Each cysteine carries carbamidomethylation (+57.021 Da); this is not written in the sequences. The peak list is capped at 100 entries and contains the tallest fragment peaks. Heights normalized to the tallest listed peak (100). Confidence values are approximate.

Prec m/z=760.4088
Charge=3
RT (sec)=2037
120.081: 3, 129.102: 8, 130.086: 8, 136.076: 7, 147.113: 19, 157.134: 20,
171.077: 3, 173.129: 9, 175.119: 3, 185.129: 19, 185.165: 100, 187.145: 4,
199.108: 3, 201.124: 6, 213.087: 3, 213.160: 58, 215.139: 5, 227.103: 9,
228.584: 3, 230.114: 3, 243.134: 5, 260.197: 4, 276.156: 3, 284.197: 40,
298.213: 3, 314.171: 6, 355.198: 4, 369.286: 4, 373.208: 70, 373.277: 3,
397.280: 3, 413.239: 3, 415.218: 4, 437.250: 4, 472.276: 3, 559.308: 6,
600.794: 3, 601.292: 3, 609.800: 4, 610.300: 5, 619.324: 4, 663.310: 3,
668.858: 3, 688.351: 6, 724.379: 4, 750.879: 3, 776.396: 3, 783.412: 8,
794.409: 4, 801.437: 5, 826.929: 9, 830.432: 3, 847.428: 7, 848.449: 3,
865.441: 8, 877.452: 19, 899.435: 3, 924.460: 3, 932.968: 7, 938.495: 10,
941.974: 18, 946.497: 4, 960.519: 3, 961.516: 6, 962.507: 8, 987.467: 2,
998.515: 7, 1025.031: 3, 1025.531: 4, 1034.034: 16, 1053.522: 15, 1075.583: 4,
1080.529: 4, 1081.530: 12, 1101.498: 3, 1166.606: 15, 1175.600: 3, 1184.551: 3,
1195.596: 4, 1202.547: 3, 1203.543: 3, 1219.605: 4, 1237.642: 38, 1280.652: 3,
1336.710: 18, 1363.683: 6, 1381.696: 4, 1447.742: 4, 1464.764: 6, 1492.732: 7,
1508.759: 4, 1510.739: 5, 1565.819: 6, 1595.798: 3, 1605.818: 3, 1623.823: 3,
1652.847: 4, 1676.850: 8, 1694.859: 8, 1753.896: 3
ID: VIALETSTQVALDHLESVPEK
ID confidence: 99%
Other contenders: none found
PTMs: none
Elemental formula: C100H167N25O35
Monoisotopic mass: 2278.2056 Da
Mass error: -0.5 ppm
Bond coverage: 19 of 20
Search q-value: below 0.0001
Species: Homo sapiens
Precursor neutral mass: 2278.205 Da
Residues the ladder does not order: V1-I2
Fragment assignments: a2 at 185.17; y3 at 373.21; b2 at 213.16; b3 at 284.20; y11 at 1237.64; internal-IA-CO at 157.13; internal-IA at 185.13; y16++ at 877.45; y1 at 147.11; y17++ at 941.97; y12 at 1336.71; y19++ at 1034.03; y10 at 1166.61; y9 at 1053.52; y8 at 938.50; y15++ at 826.93; internal-PE at 227.10; y1-H2O at 129.10; y14++ at 783.41; y1-NH3 at 130.09; y18++ at 998.52; y17-H2O++ at 932.97; internal-ALE at 314.17; y13 at 1464.76; y5 at 559.31; y6 at 688.35; y14 at 1565.82; y7 at 801.44; internal-LE at 243.13; internal-LE-CO at 215.14; y15 at 1652.85; y13-NH3++ at 724.38; y11++ at 619.32; y19-H2O++ M+1 at 1025.53; a4 at 369.29; y13-NH3 at 1447.74; internal-ALET at 415.22; y3-H2O at 355.20; b4 at 397.28; internal-TQ at 230.11; y4 at 472.28; y12++ at 668.86; internal-PE-CO at 199.11; y19-H2O++ at 1025.03; y2 at 276.16; y16 at 1753.90; internal-IAL at 298.21

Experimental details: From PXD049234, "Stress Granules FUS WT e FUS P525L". This one is from Homo sapiens. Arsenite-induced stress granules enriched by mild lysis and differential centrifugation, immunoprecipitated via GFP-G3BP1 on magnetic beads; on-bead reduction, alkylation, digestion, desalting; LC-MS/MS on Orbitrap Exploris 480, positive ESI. Conditions of this sample: material: stress granule immunoprecipitate; genotype: FUS P525L; treatment: anti-GFP pull-down (GFP-G3BP1); stress: sodium arsenite 0.5 mM. Proteins were proteolysed with trypsin. Setup: Orbitrap Exploris 480, HCD.